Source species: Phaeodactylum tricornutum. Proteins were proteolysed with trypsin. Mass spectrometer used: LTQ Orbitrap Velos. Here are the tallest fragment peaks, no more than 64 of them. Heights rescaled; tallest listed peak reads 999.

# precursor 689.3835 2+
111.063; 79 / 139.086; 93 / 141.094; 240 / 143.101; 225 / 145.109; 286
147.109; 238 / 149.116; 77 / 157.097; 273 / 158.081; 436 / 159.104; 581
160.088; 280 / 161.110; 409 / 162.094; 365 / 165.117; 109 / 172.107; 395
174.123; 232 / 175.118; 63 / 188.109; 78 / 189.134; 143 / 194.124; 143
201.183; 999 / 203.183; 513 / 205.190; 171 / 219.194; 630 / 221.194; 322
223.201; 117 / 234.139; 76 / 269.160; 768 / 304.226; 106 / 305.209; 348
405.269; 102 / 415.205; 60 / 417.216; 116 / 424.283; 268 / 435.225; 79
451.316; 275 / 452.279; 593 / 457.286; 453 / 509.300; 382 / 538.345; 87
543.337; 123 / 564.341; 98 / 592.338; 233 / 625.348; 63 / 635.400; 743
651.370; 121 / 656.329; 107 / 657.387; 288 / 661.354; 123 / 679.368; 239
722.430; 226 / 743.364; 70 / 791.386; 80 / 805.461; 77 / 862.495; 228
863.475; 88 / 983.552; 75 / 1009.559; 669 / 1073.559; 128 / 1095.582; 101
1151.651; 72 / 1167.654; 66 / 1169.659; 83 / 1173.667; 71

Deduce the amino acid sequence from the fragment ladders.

A neutral mass of 1376.752 Da follows from the precursor at m/z 689.3835 with charge 2+.

y ladder, starting at 19.018 for water plus a proton, read from the C-terminus:
y1 451.316: +432.298 = K(+304.21)
y2 538.345: +87.029 = S
y3 635.400: +97.055 = P
y4 722.430: +87.030 = S
MH+ - last y ion: 655.33 = a gap that this step does not resolve

Beginning at a proton (1.007), read the b ions from the N-terminus:
b1 452.279: +451.272 = F with the terminal +304.21
b2 509.300: +57.021 = G
b3 656.329: +147.029 = M(+15.99)
b4 743.364: +87.035 = S
Remaining mass between the last b ion and MH+ - H2O: 616.39 = a gap that this step does not resolve

We match the spectrum to (+304.21)-FGM(+15.99)SPSK(+304.21), calculated mass 1376.758 Da.

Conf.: secure
Labelled peaks: {"305.209": "intact tag", "424.283": "a1", "451.316": "y1", "452.279": "b1", "509.300": "b2", "538.345": "y2", "592.338": "b3-64", "635.400": "y3", "656.329": "b3", "657.387": "precursor-64^2", "679.368": "b4-64", "722.430": "y4", "743.364": "b4"}